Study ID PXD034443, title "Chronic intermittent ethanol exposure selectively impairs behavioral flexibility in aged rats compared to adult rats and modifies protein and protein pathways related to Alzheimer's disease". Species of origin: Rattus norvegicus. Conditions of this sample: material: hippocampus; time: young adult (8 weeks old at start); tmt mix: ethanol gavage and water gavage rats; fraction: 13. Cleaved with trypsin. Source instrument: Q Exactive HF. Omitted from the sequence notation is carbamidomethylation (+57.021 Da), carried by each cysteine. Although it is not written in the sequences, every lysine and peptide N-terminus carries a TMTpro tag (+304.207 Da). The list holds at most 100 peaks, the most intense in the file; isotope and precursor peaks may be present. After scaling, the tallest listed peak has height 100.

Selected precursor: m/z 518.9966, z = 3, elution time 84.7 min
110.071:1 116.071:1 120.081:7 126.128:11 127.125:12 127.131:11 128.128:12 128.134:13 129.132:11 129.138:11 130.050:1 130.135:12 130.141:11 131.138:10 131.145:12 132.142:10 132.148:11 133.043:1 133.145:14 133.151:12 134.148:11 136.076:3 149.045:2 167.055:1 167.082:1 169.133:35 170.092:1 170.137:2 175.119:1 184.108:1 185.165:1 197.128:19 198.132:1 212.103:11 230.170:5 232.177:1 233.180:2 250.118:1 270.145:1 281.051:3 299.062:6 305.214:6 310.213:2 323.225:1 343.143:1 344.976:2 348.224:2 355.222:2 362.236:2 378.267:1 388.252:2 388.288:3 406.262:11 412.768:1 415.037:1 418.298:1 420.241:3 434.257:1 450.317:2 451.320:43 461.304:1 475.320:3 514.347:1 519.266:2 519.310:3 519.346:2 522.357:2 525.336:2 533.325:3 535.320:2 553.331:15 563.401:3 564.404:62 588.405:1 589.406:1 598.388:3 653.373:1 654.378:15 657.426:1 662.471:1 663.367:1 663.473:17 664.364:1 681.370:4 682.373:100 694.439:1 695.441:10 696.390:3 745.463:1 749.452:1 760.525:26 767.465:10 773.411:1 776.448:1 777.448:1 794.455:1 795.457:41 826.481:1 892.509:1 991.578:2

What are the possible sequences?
{"TFEIPVIK": "high"}

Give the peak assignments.
- imm(F), 120.08
- reporter ion, 126.13
- reporter ion, 127.13
- reporter ion, 127.13
- reporter ion, 128.13
- reporter ion, 128.13
- reporter ion, 129.13
- reporter ion, 129.14
- reporter ion, 130.14
- reporter ion, 130.14
- reporter ion, 131.14
- reporter ion, 131.15
- reporter ion, 132.14
- reporter ion, 132.15
- reporter ion, 133.15
- reporter ion, 133.15
- reporter ion, 134.15
- int PV-CO, 169.13
- int PV-CO+i, 170.14
- int PV, 197.13
- int PV+i, 198.13
- tag ion, 305.21
- int IPV, 310.21
- a1, 378.27
- b1, 406.26
- y1, 451.32
- a2, 525.34
- b2-H2O, 535.32
- b2, 553.33
- y2, 564.40
- a3, 654.38
- y3, 663.47
- b3-H2O, 664.36
- b3, 682.37
- y4, 760.53
- a4, 767.47
- b4-H2O, 777.45
- b4, 795.46
- b5, 892.51
- b6, 991.58

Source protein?
RNA helicase (Rig1, A0A8I6GKW7), residues 882 to 889.